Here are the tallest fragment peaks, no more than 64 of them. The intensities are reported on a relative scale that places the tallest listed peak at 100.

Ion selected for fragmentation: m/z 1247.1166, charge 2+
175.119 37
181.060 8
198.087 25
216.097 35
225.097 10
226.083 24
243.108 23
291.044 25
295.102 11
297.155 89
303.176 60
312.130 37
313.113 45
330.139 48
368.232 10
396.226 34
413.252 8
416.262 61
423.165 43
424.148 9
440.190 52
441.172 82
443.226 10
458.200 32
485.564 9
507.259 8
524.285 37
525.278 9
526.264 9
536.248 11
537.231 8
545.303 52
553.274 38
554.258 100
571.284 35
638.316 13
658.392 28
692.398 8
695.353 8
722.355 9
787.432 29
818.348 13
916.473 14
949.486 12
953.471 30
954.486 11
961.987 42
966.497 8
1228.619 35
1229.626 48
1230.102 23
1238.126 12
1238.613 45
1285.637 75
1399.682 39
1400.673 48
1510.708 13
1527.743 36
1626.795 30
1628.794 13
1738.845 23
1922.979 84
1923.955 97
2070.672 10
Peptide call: QNSQLPAQVQNGPSQEELEIQR
Match confidence: 99%
Calculated monoisotopic mass: 2492.2255 Da
Backbone bonds with an ion: 16 of 21
From protein: Protein enabled homolog (ENAH, Q8N8S7)
Measured neutral mass: 2492.219 Da
Order not shown by the fragments: Q1-N2, P6-Q8, P13-Q15
Peaks accounted for: {"y1": 175.12, "int. SQ-H2O": 198.09, "int. SQ": 216.10, "b2-H2O": 225.10, "b2-NH3": 226.08, "b2": 243.11, "int. PAQ": 297.16, "y2": 303.18, "b3-H2O": 312.13, "b3-NH3": 313.11, "b3": 330.14, "int. PAQV": 396.23, "y3": 416.26, "b4-H2O": 440.19, "b4-NH3": 441.17, "int. NSQL": 443.23, "b4": 458.20, "int. PAQVQ": 524.29, "y4": 545.30, "b5-H2O": 553.27, "b5-NH3": 554.26, "b5": 571.28, "y5": 658.39, "b7-NH3": 722.36, "y6": 787.43, "y7": 916.47, "b9-NH3": 949.49, "y17-NH3²⁺": 953.47, "y17²⁺": 961.99, "b9": 966.50, "y10": 1228.62, "y10 isotope": 1229.63, "prec-H2O²⁺": 1238.13, "prec-NH3²⁺": 1238.61, "y11": 1285.64, "y12": 1399.68, "y13-NH3": 1510.71, "y13": 1527.74, "y14": 1626.80, "y17": 1922.98}

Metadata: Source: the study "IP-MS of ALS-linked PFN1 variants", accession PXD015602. Sampled organism(s): Homo sapiens. The digestion used trypsin. Instrument and fragmentation method: Q Exactive, HCD.